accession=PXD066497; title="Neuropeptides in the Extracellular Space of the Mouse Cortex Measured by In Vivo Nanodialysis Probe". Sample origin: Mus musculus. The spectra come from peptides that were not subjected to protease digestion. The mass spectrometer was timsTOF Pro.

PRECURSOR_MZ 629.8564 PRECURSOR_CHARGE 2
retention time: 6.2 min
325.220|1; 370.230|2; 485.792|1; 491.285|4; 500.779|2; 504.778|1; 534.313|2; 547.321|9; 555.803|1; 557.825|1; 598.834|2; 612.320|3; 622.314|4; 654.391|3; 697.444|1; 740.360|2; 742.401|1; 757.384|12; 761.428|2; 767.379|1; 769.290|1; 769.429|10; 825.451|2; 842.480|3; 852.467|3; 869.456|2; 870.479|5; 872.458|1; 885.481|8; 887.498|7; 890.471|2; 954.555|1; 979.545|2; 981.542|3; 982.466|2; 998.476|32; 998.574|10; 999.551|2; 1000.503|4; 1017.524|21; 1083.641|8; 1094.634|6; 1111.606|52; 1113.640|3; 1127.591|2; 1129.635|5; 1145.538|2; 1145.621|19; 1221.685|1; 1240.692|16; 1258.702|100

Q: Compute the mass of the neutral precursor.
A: 1257.698 Da. Working: subtract the proton mass 1.00728 from the m/z, then multiply by 2.

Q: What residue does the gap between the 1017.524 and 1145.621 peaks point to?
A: The distance between the peaks is 128.097, which fits the residue mass of lysine (K), 128.095.

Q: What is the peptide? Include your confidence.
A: IKQQRDTKLE - 0.99

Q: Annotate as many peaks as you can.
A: b8-NH3(2+) at 491.29 | b9-H2O(2+) at 547.32 | b6 at 769.43 | a7 at 842.48 | b7-H2O at 852.47 | b7 at 870.48 | y7-NH3 at 872.46 | b8-NH3 at 981.54 | b8 at 998.57 | y8-NH3 at 1000.50 | y8 at 1017.52 | b9-NH3 at 1094.63 | y9 at 1145.62 | parent at 1258.70

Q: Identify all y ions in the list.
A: y8 and y9.